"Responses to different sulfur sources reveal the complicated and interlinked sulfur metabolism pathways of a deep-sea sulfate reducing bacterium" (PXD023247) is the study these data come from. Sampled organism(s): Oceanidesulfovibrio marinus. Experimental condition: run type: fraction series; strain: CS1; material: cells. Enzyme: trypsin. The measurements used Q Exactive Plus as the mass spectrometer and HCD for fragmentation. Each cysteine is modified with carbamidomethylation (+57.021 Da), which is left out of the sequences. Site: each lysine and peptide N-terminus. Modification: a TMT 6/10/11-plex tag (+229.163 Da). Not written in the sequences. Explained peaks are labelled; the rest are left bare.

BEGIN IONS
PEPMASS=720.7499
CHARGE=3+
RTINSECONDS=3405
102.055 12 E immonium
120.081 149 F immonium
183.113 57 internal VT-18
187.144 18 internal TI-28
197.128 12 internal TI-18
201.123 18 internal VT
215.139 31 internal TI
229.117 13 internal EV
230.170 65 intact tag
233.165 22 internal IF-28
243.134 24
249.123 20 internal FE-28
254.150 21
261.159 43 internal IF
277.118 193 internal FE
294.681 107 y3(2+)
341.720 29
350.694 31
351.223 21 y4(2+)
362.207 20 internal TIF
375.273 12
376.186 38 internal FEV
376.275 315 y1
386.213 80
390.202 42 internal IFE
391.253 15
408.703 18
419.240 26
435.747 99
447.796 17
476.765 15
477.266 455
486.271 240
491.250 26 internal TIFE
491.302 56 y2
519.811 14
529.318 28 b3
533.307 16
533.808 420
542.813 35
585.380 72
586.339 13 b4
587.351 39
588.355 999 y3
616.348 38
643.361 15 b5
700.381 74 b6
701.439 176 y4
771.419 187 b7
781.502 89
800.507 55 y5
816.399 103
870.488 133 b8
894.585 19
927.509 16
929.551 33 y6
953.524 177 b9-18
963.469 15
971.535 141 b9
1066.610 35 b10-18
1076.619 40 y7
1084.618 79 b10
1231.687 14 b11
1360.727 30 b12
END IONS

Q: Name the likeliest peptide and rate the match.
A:
1) DLAGGGAVTIFEVLPDK (confidence 99%)
Apparently also in the isolation window: ELLPVLESSFPNGEPFR [z=3] - y3 419.240, b3 585.380, b5 781.502, y7 816.399, b6 894.585, y8 963.469